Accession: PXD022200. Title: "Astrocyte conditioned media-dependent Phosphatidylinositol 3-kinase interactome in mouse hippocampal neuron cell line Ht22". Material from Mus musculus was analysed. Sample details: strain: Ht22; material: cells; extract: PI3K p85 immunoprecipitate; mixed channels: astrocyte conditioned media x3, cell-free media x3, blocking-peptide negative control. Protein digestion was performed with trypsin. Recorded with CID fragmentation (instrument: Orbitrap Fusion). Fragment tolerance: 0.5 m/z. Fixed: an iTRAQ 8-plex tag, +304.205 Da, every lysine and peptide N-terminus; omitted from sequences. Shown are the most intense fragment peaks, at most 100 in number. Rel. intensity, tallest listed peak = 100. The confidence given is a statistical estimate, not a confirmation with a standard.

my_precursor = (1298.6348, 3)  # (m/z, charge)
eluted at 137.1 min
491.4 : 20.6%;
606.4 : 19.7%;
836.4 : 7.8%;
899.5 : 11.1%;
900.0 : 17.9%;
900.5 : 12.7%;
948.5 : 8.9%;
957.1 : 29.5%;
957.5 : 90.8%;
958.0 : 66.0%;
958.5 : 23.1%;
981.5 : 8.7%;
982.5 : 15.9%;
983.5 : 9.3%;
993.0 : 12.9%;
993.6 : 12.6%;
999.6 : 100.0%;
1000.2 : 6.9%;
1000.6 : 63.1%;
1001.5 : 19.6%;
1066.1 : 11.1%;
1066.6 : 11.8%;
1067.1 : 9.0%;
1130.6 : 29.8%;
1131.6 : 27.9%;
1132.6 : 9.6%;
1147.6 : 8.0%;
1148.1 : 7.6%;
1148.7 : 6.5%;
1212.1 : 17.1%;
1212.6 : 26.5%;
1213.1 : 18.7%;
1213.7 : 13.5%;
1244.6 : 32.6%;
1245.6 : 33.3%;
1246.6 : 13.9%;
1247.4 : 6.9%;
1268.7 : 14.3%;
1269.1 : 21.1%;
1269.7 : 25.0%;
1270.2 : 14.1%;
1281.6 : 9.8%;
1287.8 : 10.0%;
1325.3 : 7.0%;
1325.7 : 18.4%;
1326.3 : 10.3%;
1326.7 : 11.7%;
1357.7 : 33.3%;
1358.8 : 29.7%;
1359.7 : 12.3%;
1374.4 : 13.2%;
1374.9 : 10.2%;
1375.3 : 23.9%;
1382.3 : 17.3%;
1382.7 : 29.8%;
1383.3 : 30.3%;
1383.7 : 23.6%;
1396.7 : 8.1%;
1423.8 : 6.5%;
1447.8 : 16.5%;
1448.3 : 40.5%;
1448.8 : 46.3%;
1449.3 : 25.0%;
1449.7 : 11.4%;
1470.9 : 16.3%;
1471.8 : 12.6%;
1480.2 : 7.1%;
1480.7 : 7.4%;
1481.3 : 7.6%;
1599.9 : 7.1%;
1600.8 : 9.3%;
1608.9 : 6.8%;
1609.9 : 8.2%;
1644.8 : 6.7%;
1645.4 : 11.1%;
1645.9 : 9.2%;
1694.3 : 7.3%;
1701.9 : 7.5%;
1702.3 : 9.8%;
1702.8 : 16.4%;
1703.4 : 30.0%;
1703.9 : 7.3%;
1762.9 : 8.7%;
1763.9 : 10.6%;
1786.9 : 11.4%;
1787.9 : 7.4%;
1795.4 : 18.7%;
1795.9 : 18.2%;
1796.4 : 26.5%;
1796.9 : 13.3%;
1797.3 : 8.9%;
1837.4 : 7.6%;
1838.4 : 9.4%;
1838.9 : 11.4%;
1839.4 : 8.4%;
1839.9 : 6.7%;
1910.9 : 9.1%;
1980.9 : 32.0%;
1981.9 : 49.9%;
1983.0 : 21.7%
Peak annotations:
b2 491.4
b3 606.4
b9 2+ 836.4
b10 2+ 900.5
b11 2+ 957.5
y8-H2O 981.5
b12 2+ 993.0
y8 999.6
b13 2+ 1066.6
y9 1130.6
b14 2+ 1148.1
b15 2+ 1212.6
y10 1244.6
b16 2+ 1269.1
b17 2+ 1325.7
y11 1357.7
y11 13C 1358.8
b18 2+ 1382.7
b7-H2O 1396.7
b19 2+ 1448.3
y12 1470.9
y12 13C 1471.8
y13 1599.9
y24 2+ 1644.8
y25 2+ 1702.3
y14 1762.9
y14 13C 1763.9
b25 2+ 1796.4
y16 1980.9
Best match: ADN(+0.98)NFN(+0.98)KEQQNAFYEILNMPNLNEEQR
Confidence: very weak
Not ruled out: ADN(+0.98)NFNKEQ(+0.98)QNAFYEILNMPNLNEEQR (very weak); ADN(+0.98)NFNKEQQN(+0.98)AFYEILNMPNLNEEQR (very weak); ADN(+0.98)N(+0.98)FNKEQQNAFYEILNMPNLNEEQR (very weak)
These differ only in where the modification sits.